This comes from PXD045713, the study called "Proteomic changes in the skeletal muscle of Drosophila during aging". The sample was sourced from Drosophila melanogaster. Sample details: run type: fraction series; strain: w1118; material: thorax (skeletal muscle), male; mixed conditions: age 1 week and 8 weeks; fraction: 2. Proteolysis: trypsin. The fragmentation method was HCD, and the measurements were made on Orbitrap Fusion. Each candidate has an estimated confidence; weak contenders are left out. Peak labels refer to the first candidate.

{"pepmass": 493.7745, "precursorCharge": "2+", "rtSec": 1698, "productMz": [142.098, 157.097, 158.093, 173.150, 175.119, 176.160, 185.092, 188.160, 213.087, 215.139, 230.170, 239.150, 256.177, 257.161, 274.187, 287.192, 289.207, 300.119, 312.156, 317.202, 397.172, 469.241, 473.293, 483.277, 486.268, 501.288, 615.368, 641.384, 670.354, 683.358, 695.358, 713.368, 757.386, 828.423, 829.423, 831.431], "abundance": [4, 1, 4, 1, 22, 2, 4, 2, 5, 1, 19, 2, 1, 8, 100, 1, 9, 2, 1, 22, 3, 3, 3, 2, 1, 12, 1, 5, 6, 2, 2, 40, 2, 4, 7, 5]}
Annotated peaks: y2 (274.187), b5 (713.368), y1 (175.119), b1 (317.202), whole tag (230.170), b3 (501.288), a1 (289.207), y2-NH3 (257.161), y6 (670.354), internal-PD (213.087), y1-NH3 (158.093), internal-PS (185.092), y4-NH3 (469.241), internal-PSPD (397.172), a3 (473.293), b3-H2O (483.277), internal-SPD (300.119), b5-H2O (695.358), internal-PDV (312.156), y4 (486.268), internal-PS-CO (157.097), y2-H2O (256.177)
Top hit: [+229.1629]-SPSPDVR (0.95)
Modified residues: a TMT 6/10/11-plex tag on the N-terminus | Explained intensity: 88% | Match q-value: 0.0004 | Protein match: Unc-112-related protein (Fit1, Q9VZI3) | Precursor neutral mass: 985.534 Da